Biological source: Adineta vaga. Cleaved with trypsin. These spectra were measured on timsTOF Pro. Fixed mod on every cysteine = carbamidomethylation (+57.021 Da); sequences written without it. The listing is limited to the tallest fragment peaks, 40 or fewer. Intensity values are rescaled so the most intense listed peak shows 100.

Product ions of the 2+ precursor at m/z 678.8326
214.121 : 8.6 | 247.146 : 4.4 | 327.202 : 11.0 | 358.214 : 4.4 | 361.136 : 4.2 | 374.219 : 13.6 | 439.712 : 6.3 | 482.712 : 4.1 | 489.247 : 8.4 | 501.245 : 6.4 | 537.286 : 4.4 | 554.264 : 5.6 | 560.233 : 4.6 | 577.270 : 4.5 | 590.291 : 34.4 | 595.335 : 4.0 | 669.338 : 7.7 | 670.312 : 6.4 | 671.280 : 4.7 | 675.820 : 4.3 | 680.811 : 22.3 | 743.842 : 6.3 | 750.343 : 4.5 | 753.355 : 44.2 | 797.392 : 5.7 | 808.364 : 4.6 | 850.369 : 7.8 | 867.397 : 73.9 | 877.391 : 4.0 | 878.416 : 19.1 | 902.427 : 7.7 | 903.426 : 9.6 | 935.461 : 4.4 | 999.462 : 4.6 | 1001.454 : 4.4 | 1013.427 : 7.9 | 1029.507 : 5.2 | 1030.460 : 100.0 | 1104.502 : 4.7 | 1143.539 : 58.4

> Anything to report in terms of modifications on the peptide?
No, there is none to report.

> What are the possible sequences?
NVIYNYTDAQR (high, 99%)

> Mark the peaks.
  374.22 y3 +AQR
  489.25 y4 +D
  590.29 y5 +T
  753.36 y6 +Y
  867.40 y7 +N
  1030.46 y8 +Y
  1143.54 y9 +I
  214.12 b2 +NV
  327.20 b3 +I
  850.37 y7-NH3
  1013.43 y8-NH3
  750.34 b6-NH3
  670.31 precursor-NH3 2+
  554.26 internal IYNY

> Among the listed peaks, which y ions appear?
y3, y4, y5, y6, y7, y8 and y9.

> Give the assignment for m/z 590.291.
It is y5 at m/z 590.291: the last 5 residues (TDAQR), charge 1+.

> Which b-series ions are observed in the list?
b2 and b3.